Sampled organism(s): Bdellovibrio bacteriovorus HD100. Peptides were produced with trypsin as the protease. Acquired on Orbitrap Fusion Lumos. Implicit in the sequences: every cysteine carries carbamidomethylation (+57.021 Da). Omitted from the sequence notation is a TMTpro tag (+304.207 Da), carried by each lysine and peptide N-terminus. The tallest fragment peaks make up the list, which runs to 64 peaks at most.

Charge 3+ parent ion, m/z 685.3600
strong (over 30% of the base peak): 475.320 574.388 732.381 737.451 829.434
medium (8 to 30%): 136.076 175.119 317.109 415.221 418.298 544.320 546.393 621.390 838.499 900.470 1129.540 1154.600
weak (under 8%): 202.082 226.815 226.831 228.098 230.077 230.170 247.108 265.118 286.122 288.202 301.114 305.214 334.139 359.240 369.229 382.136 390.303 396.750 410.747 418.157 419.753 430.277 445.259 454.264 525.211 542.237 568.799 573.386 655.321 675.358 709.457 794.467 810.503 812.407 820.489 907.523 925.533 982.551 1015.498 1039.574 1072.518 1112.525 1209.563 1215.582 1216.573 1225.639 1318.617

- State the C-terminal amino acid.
  R (arginine).

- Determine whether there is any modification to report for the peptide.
  No reportable modification.

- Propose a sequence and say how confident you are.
  1) IGVYTSGGDAPGMNAAIR, 0.99

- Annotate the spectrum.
  136.076 Imm-Y, 175.119 y1, 202.082 int(SGG), 230.077 int(GGD), 247.108 int(YT-H2O), 265.118 int(YT), 286.122 int(PGM), 288.202 y2, 301.114 int(GGDA), 305.214 whole tag, 317.109 int(SGGD), 359.240 y3, 390.303 a1, 415.221 y8++, 418.298 b1, 430.277 y4, 475.320 b2, 542.237 int(PGMNAA), 544.320 y5, 546.393 a3, 574.388 b3, 675.358 y6, 709.457 a4, 732.381 y7, 737.451 b4, 810.503 a5, 812.407 y8-NH3, 820.489 b5-H2O, 829.434 y8, 838.499 b5, 900.470 y9, 907.523 b6-H2O, 925.533 b6, 982.551 b7, 1015.498 y10, 1039.574 b8, 1072.518 y11, 1129.540 y12, 1154.600 b9, 1216.573 y13, 1225.639 b10